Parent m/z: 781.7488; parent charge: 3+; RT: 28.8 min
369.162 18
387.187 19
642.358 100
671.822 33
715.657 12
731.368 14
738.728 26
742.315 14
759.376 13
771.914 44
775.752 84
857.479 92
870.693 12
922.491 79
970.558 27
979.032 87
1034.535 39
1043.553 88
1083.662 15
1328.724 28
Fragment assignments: [(642.358, "y5"), (857.479, "y7 +SK"), (970.558, "y8 +L"), (1083.662, "y9 +L"), (922.491, "y15++"), (979.032, "y16++ +I"), (1043.553, "y17++ +E"), (387.187, "b3 +EKE"), (1034.535, "y17-H2O++"), (775.752, "prec-H2O+++")]
First choice: EKEIEMQKEDLLSKPEQIR
Confidence in the match: strong, 90%
Mods: none
Share of listed intensity explained: 75%
Bonds covered: 7 of 18
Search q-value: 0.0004
Observed mass: 2342.225 Da

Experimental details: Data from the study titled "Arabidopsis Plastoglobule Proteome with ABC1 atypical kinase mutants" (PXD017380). Sample: Arabidopsis thaliana. Recorded for this sample: strain: Col-0; time: 2.5 weeks growth; medium: soil, 16 hour photoperiod. Protease: trypsin. Acquisition instrument: Q Exactive.